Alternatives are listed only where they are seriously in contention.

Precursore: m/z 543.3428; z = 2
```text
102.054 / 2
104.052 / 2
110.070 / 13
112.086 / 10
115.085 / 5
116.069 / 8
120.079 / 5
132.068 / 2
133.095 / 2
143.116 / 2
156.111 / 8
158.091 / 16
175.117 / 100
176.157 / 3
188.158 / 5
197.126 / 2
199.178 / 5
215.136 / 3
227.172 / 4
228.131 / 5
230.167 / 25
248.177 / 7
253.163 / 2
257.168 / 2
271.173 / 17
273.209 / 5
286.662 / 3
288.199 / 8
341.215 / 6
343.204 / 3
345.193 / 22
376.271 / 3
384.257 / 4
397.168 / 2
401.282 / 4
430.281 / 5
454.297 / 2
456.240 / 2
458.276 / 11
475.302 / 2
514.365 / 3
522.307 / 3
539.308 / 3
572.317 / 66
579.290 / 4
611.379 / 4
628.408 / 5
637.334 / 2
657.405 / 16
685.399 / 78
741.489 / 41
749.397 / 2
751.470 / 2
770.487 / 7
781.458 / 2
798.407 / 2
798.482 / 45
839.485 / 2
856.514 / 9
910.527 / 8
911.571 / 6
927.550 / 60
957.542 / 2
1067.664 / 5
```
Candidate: [TMT6plex]-DLNLLLR, 0.50; or [TMT6plex]-DLNLLIR, 0.50
Mass alone cannot separate the I and L versions.
Precursor neutral mass: 1084.671 Da
Peak identities, assuming the first:
y1+	175.117
y2+	288.199
y3+	401.282
y4+	514.365
y5+	628.408
y6+	741.489
b1+	345.193
b2+	458.276
b3+	572.317
b4+	685.399
b5+	798.482
b6+	911.571
y1-NH3+	158.091
y2-NH3+	271.173
y3-NH3+	384.257
y5-NH3+	611.379
b5-NH3+	781.458
a2+	430.281
a4+	657.405
a5+	770.487
int(LL-CO)	199.178
int(LL)	227.172
int(LN)	228.131
int(LNL)	341.215
int(LNLL)	454.297
immonium R-NH3	112.086
cleaved tag	230.167

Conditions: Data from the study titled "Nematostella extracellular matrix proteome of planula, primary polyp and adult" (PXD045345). The specimen is from Nematostella vectensis. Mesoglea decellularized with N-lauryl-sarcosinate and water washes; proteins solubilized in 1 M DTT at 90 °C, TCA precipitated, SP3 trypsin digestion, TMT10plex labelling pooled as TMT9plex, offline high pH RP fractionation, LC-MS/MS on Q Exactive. Conditions of this sample: material: decellularized mesoglea (extracellular matrix). Digestion of the proteins employed trypsin. MS/MS acquired on Q Exactive.